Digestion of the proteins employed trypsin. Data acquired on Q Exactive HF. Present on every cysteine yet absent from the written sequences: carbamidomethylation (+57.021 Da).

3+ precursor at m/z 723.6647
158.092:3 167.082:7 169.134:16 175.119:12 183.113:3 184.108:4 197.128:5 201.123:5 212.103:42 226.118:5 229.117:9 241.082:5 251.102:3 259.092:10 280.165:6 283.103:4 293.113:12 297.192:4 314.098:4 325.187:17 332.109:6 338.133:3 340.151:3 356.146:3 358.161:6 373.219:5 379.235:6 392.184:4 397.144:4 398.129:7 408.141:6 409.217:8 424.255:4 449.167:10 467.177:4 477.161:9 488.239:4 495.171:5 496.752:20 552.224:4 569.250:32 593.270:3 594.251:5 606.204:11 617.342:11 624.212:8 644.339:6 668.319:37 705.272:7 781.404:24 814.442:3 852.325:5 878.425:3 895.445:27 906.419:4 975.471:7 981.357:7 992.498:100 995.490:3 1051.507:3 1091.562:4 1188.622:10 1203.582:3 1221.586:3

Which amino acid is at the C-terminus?
Arginine (R).

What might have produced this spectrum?
ESDYEVEEPVPNIVCYAR (firm)

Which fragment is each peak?
175.119 = y1 +R, 409.217 = y3 +YA, 569.250 = y4 +C, 668.319 = y5 +V, 781.404 = y6 +I, 895.445 = y7 +N, 992.498 = y8 +P, 496.752 = y8 2+, 1091.562 = y9 +V, 1188.622 = y10 +P, 332.109 = b3 +ESD, 495.171 = b4 +Y, 624.212 = b5 +E, 852.325 = b7 +VE, 158.092 = y1-NH3, 552.224 = y4-NH3, 878.425 = y7-NH3, 975.471 = y8-NH3, 488.239 = y8-NH3 2+, 314.098 = b3-H2O, 477.161 = b4-H2O, 606.204 = b5-H2O, 705.272 = b6-H2O, 467.177 = a4, 169.134 = internal PV-CO, 184.108 = internal PN-CO, 197.128 = internal PV, 201.123 = internal EV-CO, 212.103 = internal PN, 229.117 = internal EV, 241.082 = internal EE-H2O, 259.092 = internal EE, 293.113 = internal YE, 325.187 = internal PNI, 338.133 = internal EEP-H2O, 340.151 = internal EVE-H2O, 356.146 = internal EEP, 358.161 = internal EVE, 392.184 = internal YEV, 408.141 = internal DYE, 424.255 = internal VPNI

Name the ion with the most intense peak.
The peak at m/z 992.498 belongs to y8, i.e. the last 8 residues (PNIVCYAR), charge 1+.

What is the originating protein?
NTR domain-containing protein (DPMN_172131, A0A9D4E2J1), residues 702 to 719.

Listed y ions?
y1, y3, y4, y5, y6, y7, y8, y9 and y10.